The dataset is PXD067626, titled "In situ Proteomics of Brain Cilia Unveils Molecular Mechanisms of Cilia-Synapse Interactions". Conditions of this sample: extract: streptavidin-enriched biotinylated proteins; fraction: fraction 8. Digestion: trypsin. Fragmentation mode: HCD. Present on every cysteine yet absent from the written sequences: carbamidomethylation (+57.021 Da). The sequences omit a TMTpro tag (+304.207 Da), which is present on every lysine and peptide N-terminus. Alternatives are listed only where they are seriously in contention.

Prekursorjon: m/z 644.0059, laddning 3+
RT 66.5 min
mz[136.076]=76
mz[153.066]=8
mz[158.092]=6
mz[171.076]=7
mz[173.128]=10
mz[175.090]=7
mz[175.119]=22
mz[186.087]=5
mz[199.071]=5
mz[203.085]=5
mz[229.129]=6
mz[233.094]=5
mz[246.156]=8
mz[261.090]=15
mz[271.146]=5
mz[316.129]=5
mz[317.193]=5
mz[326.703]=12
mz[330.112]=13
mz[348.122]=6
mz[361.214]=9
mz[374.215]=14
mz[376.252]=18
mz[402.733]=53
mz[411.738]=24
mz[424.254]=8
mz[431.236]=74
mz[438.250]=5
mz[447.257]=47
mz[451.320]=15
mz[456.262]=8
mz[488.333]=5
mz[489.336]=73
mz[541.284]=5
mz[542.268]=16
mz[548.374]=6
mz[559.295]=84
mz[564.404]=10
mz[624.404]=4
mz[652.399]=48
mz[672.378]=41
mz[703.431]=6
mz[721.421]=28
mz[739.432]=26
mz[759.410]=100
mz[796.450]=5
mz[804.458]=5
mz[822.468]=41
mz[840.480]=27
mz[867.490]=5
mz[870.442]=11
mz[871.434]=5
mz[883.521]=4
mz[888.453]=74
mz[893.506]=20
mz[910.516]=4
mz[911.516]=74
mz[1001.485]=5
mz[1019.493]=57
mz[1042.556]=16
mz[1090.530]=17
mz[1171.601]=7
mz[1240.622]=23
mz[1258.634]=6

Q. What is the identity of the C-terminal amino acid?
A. Arginine, symbol R.

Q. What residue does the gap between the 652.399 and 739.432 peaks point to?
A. A residue mass of 87.032, that of serine (S), matches the observed gap of 87.033.

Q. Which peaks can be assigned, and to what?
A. 136.076 -> immonium Y; 158.092 -> y1-NH3; 175.090 -> int AM-CO; 175.119 -> y1; 186.087 -> int QG; 203.085 -> int AM; 229.129 -> y2-NH3; 233.094 -> int ME-CO; 246.156 -> y2; 261.090 -> int ME; 317.193 -> y3; 330.112 -> int MES-H2O; 348.122 -> int MES; 374.215 -> y4; 376.252 -> b1; 431.236 -> y5; 489.336 -> b2; 542.268 -> y6-NH3; 559.295 -> y6; 624.404 -> a3; 652.399 -> b3; 672.378 -> y7; 721.421 -> b4-H2O; 739.432 -> b4; 759.410 -> y8; 822.468 -> b5-H2O; 840.480 -> b5; 870.442 -> y9-H2O; 871.434 -> y9-NH3; 883.521 -> a6; 888.453 -> y9; 893.506 -> b6-H2O; 911.516 -> b6; 1001.485 -> y10-H2O; 1019.493 -> y10; 1042.556 -> b7; 1090.530 -> y11; 1171.601 -> b8; 1240.622 -> b9-H2O; 1258.634 -> b9

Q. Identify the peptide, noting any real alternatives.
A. ALYSTAMESIQGGAAR
Probability correct: 0.99
Alternatives: none